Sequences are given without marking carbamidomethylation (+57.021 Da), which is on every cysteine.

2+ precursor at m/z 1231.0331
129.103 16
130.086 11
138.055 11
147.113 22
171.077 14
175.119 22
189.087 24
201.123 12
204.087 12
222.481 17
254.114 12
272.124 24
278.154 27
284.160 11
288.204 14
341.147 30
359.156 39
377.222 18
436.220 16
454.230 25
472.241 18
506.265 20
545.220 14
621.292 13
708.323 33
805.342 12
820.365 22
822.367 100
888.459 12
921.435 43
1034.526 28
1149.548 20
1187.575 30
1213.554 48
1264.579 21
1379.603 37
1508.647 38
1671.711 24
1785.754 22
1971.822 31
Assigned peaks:
y(1) +K	147.11
y(2) +M	278.15
y(3) +V	377.22
y(4) +E	506.27
y(5) +D	621.29
y(6) +S	708.32
y(7) +N	822.37
y(8) +V	921.44
y(9) +L	1034.53
y(10) +D	1149.55
y(11) +D	1264.58
y(12) +D	1379.60
y(13) +E	1508.65
y(14) +Y	1671.71
y(15) +N	1785.75
y(17) +GE	1971.82
b(2) +ST	189.09
y(1)-H2O	129.10
y(1)-NH3	130.09
y(7)-NH3	805.34
b(2)-H2O	171.08
b(3)-H2O	272.12
b(4)-H2O	359.16
b(5)-H2O	472.24
int(SL)	201.12
Top hit: STTSLGENYEDDDLVNSDEVMK - high
Modified residues: none; Chemical formula: C100H157N25O45S; Error: +1.2 ppm; Share of listed intensity explained: 69%; Protein: Atlastin-2 (ATL2, Q8NHH9); Position in protein: 35-56; Neutral mass: 2460.052 Da; Residues whose order the peaks leave open: S1-T2, T3-L5, G6-E7

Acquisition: Organism: Homo sapiens. The sample: material: bladder tissue; method: LC-MS/MS, Q Exactive HF. Peptides were fragmented with HCD.